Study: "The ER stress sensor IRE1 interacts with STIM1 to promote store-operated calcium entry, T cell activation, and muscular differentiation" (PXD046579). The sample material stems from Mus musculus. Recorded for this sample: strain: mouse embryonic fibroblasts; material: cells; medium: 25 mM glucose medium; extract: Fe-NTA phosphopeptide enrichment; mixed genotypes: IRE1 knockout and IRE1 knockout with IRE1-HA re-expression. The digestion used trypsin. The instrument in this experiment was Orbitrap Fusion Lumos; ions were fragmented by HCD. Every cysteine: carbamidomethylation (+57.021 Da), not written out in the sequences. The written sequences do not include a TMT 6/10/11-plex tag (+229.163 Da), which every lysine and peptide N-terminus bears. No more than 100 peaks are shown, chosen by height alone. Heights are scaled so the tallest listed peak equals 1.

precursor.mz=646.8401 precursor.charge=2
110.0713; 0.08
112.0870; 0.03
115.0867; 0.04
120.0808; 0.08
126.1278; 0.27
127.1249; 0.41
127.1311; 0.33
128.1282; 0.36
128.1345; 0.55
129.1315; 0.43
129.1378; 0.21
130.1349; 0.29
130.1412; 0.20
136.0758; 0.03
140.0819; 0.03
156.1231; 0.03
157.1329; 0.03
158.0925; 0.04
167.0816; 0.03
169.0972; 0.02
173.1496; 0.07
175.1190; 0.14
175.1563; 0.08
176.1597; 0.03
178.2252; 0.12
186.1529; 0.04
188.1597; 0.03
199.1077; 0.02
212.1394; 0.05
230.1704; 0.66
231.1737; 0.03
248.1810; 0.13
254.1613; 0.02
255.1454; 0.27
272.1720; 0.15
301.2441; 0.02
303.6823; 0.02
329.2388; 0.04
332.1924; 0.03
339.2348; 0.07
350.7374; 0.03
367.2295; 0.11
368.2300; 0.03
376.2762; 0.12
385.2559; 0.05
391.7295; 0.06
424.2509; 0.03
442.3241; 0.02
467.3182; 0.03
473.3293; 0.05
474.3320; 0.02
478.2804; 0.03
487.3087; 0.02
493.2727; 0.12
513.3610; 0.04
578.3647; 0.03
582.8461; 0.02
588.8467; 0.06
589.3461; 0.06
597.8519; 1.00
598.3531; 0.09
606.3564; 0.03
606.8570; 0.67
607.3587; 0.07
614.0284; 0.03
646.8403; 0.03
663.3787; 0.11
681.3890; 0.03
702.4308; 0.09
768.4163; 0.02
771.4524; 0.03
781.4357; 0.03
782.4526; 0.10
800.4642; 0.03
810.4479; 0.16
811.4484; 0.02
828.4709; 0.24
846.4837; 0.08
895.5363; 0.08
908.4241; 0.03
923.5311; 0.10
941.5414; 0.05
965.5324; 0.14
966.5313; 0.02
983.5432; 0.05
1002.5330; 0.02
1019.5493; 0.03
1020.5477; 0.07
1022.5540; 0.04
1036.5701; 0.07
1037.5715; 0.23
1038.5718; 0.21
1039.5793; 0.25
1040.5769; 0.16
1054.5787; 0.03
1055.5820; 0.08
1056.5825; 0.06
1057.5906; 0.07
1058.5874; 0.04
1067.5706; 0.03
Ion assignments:
y1	175.1190
y2	272.1720
y3	385.2559
y6	702.4308
b1	367.2295
b2	424.2509
b6	908.4241
y1-NH3	158.0925
y2-H2O	254.1613
y2-NH3	255.1454
y7-H3PO4	771.4524
y8-H3PO4	828.4709
b3-H3PO4	493.2727
b4-H3PO4	606.3564
b4-H3PO4^2+	303.6823
b5-H3PO4	663.3787
b5-H3PO4^2+	332.1924
b6-H3PO4	810.4479
b7-H3PO4	923.5311
a1	339.2348
parent-H3PO4^2+	597.8519
parent^2+	646.8403
Imm-H	110.0713
Imm-R-NH3	112.0870
Imm-F	120.0808
intact tag	230.1704
reporter	126.1278
reporter	127.1249
reporter	127.1311
reporter	128.1282
reporter	128.1345
reporter	129.1315
reporter	129.1378
reporter	130.1349
reporter	130.1412
intact tag isotope	231.1737
b1 isotope	368.2300
parent-H3PO4^2+ isotope	598.3531
b6-H3PO4 isotope	811.4484
Assignment: HGS(ph)LGFLPR 0.99
Molecular formula: C53[13C]4H91N15[15N]O16P
Calculated mass: 1291.6641 Da
Backbone bonds with an ion: 6 of 8
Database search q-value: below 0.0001
Protein match: Large ribosomal subunit protein uL3 (Rpl3, P27659)
Location: 11-19
Precursor neutral mass: 1291.666 Da